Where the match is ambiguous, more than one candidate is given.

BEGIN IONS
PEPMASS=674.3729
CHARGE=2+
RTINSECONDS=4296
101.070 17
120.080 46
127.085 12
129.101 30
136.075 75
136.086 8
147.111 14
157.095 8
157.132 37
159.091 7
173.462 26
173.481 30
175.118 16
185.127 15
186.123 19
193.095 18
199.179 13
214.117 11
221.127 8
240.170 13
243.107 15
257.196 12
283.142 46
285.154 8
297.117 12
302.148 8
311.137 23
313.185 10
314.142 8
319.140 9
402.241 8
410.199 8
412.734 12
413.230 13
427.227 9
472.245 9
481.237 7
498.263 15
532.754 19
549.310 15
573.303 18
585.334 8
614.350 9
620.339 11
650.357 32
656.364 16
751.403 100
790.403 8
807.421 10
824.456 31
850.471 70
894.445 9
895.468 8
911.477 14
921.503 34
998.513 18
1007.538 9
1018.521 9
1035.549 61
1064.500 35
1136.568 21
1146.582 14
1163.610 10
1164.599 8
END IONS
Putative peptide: ALQNAVTTFLNR
Confidence: 99%
Next best: none
Modifications: none; Formula: C59H98N18O18; Calculated monoisotopic mass: 1346.7306 Da; Backbone bonds with an ion: 9 of 11; Stretches of unproven order: A1-L2, L10-N11
Labelled peaks: {"101.070": "immonium Q", "120.080": "immonium F", "157.132": "a2", "175.118": "y1", "185.127": "b2", "243.107": "int. QN", "285.154": "int. NAV", "313.185": "b3", "314.142": "int. QNA", "402.241": "y3", "410.199": "b4-17", "427.227": "b4", "481.237": "b5-17", "498.263": "b5", "549.310": "y4", "573.303": "y10-18^2", "650.357": "y5", "751.403": "y6", "850.471": "y7", "921.503": "y8", "1018.521": "y9-17", "1035.549": "y9", "1146.582": "y10-17", "1163.610": "y10"}

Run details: Sample origin: Labeo rohita. Sample conditions: material: intestine tissue; treatment: vehicle (PBS injection); time: 48 hours post infection. The proteins underwent trypsin digestion. Tandem mass spectra were obtained on Orbitrap Fusion by means of HCD fragmentation.